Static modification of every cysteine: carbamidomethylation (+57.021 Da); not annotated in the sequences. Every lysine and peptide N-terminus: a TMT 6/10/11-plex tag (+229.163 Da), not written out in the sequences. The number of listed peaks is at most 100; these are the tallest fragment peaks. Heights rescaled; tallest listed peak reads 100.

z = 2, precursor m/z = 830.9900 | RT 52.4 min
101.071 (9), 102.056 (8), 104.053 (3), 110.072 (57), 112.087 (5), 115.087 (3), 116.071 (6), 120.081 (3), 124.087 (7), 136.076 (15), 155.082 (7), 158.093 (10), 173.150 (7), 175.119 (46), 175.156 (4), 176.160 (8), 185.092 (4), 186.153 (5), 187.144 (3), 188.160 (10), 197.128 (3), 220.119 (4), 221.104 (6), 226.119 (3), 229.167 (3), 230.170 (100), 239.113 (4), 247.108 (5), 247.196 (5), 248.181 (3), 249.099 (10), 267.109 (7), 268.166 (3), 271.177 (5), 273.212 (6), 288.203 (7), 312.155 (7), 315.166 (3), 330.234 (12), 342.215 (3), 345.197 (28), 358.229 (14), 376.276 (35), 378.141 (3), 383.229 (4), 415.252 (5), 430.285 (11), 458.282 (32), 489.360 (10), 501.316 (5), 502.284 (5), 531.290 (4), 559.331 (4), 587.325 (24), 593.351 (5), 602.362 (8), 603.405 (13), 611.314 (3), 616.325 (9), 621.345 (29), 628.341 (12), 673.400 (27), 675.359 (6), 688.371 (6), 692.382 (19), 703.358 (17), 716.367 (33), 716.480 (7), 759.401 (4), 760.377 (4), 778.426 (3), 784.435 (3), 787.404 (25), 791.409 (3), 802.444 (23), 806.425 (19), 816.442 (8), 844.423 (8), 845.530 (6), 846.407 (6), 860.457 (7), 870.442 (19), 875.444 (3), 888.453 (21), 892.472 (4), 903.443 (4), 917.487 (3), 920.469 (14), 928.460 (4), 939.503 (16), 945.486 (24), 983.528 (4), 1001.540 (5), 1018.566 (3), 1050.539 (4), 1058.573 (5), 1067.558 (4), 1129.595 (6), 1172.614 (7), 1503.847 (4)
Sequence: QGSNSIEINIK (0.99)
Modified residues: only the fixed ones
Molecular formula: C66[13C]8H127N17[15N]2O23
Calculated monoisotopic mass: 1659.9561 Da
Intensity explained: 28%
Bond coverage: 10 of 10
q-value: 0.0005
Source protein: LIM and calponin homology domains-containing protein 1 (Limch1, Q3UH68)
Protein's organism: Mus musculus
Precursor neutral mass: 1659.965 Da
Ion assignments: Imm-Q at 101.07; Imm-E at 102.06; cleaved tag at 230.17; a1 at 330.23; b1 at 358.23; y1 at 376.28; b2 at 415.25; y2 at 489.36; b3 at 502.28; y3 at 603.41; b4 at 616.33; a5 at 675.36; b5 at 703.36; b6 at 816.44; y5 at 845.53; a7 at 917.49; b7-NH3 at 928.46; b7 at 945.49; b8 at 1058.57; b9 at 1172.61

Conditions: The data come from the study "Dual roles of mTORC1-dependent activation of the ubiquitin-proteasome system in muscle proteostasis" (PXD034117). Derived from Mus musculus. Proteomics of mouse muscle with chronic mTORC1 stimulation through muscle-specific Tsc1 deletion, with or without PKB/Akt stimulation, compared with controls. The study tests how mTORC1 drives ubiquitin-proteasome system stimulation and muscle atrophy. Sample conditions: material: skeletal muscle. The peptides result from digestion with trypsin. Spectra were acquired on Q Exactive HF.